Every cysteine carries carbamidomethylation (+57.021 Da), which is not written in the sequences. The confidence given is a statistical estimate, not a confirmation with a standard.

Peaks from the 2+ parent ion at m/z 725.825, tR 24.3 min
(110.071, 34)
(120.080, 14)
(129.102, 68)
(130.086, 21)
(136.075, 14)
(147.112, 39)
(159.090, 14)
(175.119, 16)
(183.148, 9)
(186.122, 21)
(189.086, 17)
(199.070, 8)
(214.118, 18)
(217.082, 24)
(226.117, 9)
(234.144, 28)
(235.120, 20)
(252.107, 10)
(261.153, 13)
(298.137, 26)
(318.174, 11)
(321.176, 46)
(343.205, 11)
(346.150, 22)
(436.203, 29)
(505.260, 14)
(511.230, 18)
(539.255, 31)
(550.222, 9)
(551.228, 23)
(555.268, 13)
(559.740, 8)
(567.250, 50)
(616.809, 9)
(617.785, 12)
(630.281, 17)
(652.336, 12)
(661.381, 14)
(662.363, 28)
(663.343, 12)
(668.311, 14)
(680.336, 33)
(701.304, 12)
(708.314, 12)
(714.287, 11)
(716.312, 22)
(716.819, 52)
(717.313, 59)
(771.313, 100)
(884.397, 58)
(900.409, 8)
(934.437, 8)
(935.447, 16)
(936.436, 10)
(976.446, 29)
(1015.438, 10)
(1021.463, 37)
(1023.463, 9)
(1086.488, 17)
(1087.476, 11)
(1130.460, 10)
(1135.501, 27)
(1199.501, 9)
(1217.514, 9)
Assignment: DTVNHIGYDDSSK - 99%
PTMs: none
Chemical formula: C60H91N17O25
Calculated mass: 1449.6372 Da
Backbone bonds with an ion: 12 of 12
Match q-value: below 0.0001
Neutral mass: 1449.635 Da
Annotated peaks: [(110.071, "Imm-H"), (129.102, "y1-H2O"), (130.086, "y1-NH3"), (136.075, "Imm-Y"), (147.112, "y1"), (186.122, "int VN-CO"), (189.086, "a2"), (199.070, "b2-H2O"), (214.118, "int VN"), (217.082, "b2"), (234.144, "y2"), (252.107, "int NH"), (298.137, "b3-H2O"), (321.176, "y3"), (436.203, "y4"), (511.230, "y9 2+"), (539.255, "a5"), (550.222, "b5-NH3"), (551.228, "y5"), (559.740, "y10-NH3 2+"), (567.250, "b5"), (617.785, "y11 2+"), (652.336, "a6"), (668.311, "y12 2+"), (680.336, "b6"), (714.287, "y6"), (716.819, "prec-H2O 2+"), (717.313, "prec-NH3 2+"), (771.313, "y7"), (884.397, "y8"), (900.409, "b8"), (1015.438, "b9"), (1021.463, "y9"), (1130.460, "b10"), (1135.501, "y10"), (1199.501, "b11-H2O"), (1217.514, "b11")]

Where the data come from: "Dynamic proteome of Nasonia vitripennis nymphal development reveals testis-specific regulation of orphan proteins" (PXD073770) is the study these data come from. Organism of origin: Nasonia vitripennis. Enzyme: trypsin. Acquisition was done on Q Exactive HF.